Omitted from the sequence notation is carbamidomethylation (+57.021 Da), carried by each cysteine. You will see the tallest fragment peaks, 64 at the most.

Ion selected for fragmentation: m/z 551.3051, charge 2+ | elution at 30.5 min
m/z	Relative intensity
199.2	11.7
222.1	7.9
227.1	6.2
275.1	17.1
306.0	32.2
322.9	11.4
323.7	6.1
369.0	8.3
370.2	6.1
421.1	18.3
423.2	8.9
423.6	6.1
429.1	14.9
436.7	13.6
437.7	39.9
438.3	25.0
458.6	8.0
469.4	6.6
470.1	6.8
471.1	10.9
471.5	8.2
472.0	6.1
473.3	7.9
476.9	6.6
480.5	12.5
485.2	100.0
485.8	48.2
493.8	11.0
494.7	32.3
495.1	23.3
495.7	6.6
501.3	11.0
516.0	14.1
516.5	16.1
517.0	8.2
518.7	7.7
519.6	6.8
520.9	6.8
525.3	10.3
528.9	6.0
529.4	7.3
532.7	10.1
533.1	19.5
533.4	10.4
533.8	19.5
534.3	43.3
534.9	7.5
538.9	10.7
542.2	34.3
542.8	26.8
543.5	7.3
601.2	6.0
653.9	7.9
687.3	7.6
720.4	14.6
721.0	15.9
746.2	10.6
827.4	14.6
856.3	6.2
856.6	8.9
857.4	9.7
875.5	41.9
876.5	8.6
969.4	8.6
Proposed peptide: ILEMNPEKK
Assignment confidence: confident
Other contenders: none
Modifications: none
Molecular formula: C48H84N12O15S
Theoretical neutral mass: 1100.5900 Da
Error: +5.1 ppm
Matched intensity: 24%
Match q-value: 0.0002
Protein match: Fe-S cluster assembly factor HCF101, chloroplastic (HCF101, Q6STH5)
Taxon: Arabidopsis thaliana
Order not fixed by the main ion series: M4-N5, P6-E7
Peak assignments: 199.2 = a(2) | 227.1 = b(2) | 275.1 = y(2) | 438.3 = y(7) 2+ | 469.4 = b(4)-H2O | 494.7 = y(8) 2+ | 501.3 = y(4) | 542.2 = precursor-H2O 2+ | 601.2 = b(5) | 746.2 = y(6) | 827.4 = b(7) | 857.4 = y(7)-H2O | 875.5 = y(7) | 876.5 = y(7) 13C

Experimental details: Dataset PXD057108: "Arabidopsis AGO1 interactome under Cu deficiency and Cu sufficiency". Sample species: Arabidopsis thaliana. Recorded for this sample: strain: Col-0; material: seedlings; time: 12 days growth; extract: Strep-Tactin affinity purification of TST-AGO1 complexes. Digest: trypsin. How were the spectra acquired? On Orbitrap Fusion, using CID. Expect fragment mass errors of up to 0.5 m/z.